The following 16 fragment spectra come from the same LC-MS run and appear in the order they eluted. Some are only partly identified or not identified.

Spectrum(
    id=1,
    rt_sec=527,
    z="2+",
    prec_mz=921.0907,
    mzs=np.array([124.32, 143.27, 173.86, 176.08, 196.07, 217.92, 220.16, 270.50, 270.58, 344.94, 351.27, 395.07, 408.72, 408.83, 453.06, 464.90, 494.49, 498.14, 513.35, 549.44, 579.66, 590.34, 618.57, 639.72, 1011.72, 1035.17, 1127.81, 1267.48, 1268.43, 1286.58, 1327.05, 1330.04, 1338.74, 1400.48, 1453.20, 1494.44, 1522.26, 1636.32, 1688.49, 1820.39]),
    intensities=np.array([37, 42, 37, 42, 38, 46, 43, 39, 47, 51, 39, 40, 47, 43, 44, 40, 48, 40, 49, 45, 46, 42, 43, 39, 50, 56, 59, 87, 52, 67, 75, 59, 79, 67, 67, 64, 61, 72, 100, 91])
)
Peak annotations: -
Call: no peptide assigned

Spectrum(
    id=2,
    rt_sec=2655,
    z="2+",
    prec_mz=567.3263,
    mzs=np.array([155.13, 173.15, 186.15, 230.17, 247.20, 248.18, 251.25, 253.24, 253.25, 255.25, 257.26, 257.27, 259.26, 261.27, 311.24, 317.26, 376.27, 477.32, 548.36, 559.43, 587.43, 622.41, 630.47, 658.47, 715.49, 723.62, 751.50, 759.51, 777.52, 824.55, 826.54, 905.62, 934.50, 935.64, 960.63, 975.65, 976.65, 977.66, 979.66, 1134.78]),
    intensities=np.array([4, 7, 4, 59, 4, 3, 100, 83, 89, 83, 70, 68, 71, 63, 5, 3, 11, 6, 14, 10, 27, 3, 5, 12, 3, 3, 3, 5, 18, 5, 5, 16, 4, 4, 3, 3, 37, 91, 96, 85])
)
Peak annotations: -
Call: none found

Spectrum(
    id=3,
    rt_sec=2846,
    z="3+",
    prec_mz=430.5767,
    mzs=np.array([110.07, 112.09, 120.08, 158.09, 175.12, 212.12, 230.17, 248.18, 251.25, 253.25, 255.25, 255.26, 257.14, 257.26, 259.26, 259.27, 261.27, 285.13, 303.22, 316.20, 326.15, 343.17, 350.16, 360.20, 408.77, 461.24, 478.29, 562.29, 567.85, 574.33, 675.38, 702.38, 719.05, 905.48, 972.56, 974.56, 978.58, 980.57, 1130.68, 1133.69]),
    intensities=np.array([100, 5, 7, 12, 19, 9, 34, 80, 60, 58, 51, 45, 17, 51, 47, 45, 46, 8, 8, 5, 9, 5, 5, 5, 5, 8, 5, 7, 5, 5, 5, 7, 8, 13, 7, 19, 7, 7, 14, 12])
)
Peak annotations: y1+ +R 175.12 | y3+ +QG 360.20 | y4+ +T 461.24 | y5+ +T 562.29 | y6+ +I 675.38 | y1-NH3+ 158.09 | y3-NH3+ 343.17 | y8-H2O+ 905.48 | Imm-H 110.07 | Imm-R-NH3 112.09 | Imm-F 120.08 | cleaved tag 230.17
Call: [TMT6plex]-HFTITTQGR (more likely than not)

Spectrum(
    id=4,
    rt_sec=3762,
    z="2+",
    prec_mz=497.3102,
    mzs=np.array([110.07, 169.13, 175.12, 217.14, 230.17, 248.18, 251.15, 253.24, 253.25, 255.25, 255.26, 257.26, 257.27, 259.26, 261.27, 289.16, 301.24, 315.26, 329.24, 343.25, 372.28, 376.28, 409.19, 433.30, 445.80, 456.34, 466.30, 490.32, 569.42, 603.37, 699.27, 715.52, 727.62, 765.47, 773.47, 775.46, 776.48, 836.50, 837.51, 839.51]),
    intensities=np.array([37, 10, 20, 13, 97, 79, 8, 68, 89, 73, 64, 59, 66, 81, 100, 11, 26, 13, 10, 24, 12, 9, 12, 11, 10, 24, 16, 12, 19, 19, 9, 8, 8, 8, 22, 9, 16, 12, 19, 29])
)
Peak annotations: -
Call: none found

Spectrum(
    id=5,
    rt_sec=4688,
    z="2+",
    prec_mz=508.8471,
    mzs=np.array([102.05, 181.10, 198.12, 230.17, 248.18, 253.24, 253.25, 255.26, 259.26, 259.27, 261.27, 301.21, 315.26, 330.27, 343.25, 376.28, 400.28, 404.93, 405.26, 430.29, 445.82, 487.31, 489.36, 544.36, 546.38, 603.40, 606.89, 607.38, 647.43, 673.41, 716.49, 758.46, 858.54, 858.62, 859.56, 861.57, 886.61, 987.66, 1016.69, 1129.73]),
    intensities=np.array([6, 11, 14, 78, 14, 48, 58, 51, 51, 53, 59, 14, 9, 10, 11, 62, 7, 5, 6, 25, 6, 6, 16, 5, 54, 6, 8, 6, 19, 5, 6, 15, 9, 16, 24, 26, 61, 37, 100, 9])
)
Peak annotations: -
Call: unknown

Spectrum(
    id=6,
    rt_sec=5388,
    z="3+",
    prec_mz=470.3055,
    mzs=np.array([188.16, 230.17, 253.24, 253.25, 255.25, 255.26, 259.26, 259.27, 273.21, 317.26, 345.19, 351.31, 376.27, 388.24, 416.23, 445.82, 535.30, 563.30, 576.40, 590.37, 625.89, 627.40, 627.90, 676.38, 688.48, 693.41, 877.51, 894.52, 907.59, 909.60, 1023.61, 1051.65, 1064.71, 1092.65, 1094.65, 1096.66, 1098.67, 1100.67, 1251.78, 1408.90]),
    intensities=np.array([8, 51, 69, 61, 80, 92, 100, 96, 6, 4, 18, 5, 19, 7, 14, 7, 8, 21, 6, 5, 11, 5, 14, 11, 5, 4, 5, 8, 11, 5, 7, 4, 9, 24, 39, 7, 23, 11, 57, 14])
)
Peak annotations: -
Call: none found

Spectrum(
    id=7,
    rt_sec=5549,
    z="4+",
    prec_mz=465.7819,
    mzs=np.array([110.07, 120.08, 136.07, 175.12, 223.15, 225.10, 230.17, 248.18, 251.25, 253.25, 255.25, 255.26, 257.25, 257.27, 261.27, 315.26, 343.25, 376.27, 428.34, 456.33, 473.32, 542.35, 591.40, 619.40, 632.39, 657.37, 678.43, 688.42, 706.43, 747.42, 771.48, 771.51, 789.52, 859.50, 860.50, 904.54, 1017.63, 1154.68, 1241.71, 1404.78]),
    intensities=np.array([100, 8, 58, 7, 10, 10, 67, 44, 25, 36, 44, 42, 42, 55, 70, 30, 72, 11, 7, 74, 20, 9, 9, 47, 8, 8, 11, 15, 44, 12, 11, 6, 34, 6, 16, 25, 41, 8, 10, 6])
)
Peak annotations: -
Call: no reliable match

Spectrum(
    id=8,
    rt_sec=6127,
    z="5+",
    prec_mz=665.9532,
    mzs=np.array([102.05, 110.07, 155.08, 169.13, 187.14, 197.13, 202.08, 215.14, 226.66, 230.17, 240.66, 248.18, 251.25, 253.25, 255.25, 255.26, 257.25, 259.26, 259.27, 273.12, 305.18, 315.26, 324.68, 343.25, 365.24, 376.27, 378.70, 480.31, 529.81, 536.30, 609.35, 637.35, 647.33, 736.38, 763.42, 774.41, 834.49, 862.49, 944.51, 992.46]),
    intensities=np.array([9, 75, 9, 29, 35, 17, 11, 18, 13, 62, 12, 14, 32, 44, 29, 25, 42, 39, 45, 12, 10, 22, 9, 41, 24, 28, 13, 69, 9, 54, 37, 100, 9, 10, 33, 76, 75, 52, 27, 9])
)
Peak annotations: y1+ +K[TMT6plex] 376.27 | y2+ +C[Carbamidomethyl] 536.30 | y3+ +T 637.35 | b1+ +[TMT6plex]-I 343.25 | b2+ +H 480.31 | b2++ 240.66 | a1+ 315.26 | Imm-H 110.07 | cleaved tag 230.17
Call: [TMT6plex]-IHYLC[Carbamidomethyl]STC[Carbamidomethyl]GTHVSK[TMT6plex]NDK[TMT6plex]TC[Carbamidomethyl]K[TMT6plex] (highly likely)

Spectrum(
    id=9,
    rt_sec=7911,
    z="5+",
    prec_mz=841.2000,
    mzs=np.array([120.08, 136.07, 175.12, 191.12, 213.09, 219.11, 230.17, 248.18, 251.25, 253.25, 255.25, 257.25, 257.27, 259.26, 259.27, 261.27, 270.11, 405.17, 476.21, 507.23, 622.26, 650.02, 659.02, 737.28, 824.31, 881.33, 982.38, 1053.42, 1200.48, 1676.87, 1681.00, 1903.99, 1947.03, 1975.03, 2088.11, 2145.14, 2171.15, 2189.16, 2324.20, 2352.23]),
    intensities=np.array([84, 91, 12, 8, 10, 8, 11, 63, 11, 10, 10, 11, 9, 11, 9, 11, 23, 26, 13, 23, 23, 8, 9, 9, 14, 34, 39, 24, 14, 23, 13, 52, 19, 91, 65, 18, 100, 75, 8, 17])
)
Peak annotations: -
Call: none found

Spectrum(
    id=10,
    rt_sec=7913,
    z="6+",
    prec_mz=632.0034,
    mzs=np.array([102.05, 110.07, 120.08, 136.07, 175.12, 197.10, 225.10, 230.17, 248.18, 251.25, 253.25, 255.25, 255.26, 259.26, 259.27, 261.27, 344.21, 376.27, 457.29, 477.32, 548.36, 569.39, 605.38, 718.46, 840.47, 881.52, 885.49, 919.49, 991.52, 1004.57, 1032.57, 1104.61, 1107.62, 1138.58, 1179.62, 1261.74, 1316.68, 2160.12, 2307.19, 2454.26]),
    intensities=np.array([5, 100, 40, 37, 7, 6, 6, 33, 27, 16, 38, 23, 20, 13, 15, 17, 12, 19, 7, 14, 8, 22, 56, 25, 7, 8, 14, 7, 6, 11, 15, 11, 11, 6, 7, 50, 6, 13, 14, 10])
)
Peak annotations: -
Call: no reliable match

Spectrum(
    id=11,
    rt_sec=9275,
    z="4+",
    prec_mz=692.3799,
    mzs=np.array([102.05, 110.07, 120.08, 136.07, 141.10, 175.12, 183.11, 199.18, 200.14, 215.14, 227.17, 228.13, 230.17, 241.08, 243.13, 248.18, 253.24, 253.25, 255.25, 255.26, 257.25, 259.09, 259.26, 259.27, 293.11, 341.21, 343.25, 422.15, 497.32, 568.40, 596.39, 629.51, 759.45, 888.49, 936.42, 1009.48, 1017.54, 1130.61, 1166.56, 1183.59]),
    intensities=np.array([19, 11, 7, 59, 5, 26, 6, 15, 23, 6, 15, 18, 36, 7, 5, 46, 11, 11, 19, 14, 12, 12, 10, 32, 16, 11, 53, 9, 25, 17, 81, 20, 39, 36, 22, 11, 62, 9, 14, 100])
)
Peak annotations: -
Call: none found

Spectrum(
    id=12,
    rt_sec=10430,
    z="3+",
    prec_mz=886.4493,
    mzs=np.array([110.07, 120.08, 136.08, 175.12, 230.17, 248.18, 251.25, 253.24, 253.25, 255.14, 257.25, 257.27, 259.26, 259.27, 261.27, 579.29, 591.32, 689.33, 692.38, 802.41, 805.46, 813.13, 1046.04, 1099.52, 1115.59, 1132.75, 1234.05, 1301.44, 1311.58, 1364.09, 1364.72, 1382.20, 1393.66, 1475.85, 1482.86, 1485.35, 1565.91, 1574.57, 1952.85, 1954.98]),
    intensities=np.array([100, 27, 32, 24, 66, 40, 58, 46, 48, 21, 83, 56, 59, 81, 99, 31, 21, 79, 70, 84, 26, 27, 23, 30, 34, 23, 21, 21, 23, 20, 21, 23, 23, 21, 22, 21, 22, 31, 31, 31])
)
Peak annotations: -
Call: none found

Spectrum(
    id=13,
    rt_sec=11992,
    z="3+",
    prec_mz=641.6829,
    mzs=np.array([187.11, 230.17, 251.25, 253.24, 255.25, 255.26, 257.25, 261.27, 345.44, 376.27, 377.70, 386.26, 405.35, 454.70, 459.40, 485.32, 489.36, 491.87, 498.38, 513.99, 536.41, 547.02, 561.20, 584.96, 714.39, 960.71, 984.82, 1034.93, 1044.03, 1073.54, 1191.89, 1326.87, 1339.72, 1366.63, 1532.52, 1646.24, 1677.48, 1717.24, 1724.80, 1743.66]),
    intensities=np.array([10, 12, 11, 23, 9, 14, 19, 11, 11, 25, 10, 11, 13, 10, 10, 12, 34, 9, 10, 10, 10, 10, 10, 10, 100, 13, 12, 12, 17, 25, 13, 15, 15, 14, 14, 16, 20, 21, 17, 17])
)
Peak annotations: y1+ +K[TMT6plex] 376.27 | y2+ +L 489.36 | b2+ +[TMT6plex]-GV 386.26 | b3+ +V 485.32 | b5+ +ND 714.39 | b8+ +IMD 1073.54 | cleaved tag 230.17
Call: [TMT6plex]-GVVNDIMDVMMLK[TMT6plex] (more likely than not)

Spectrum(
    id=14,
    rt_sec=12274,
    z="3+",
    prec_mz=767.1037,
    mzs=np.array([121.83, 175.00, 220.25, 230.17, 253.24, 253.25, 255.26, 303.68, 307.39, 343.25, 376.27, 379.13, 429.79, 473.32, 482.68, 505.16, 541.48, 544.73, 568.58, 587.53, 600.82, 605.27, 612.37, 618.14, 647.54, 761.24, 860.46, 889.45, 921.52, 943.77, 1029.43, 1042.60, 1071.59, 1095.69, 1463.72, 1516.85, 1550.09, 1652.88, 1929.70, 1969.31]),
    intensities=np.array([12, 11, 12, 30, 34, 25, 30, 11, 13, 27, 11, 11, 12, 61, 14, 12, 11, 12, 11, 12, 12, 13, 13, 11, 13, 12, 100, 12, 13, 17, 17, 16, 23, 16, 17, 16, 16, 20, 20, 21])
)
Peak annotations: -
Call: unidentified

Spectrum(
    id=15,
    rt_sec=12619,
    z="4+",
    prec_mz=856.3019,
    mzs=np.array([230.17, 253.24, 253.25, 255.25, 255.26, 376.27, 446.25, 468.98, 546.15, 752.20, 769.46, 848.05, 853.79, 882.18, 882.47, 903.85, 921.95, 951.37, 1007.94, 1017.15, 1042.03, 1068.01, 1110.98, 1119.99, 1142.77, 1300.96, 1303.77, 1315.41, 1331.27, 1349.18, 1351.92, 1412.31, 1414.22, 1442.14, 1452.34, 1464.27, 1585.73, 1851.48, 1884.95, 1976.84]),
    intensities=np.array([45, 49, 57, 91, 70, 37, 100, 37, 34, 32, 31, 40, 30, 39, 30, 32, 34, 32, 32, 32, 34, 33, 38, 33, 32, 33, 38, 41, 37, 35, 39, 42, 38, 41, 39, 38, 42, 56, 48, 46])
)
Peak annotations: -
Call: not identified

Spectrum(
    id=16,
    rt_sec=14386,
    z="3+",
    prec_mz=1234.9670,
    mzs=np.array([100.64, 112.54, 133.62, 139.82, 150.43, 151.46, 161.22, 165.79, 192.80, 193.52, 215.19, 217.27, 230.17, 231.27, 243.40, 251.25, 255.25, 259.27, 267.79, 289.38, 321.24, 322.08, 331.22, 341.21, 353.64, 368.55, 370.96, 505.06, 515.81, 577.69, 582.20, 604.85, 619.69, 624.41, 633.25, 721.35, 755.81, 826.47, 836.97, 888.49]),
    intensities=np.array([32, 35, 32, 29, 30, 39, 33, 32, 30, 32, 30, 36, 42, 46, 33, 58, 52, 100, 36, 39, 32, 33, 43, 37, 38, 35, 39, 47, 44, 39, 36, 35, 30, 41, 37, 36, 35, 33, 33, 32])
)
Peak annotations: -
Call: no confident match

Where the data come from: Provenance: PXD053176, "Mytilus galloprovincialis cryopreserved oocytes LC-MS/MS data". Sample origin: Mytilus galloprovincialis. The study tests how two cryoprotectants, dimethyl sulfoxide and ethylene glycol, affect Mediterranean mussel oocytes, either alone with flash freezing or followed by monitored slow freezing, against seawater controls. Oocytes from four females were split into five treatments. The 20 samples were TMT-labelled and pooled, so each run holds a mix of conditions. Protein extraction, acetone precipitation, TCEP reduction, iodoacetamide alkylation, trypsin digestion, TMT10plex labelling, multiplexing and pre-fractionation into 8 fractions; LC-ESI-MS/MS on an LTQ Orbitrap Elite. Recorded for this sample: material: oocytes; multiplexed conditions: seawater control, DMSO 1.5 M, ethylene glycol 1.5 M, each cryoprotectant with flash freezing or monitored slow freezing; fraction: 7. The sample was digested using trypsin. Data acquired on LTQ Orbitrap Elite.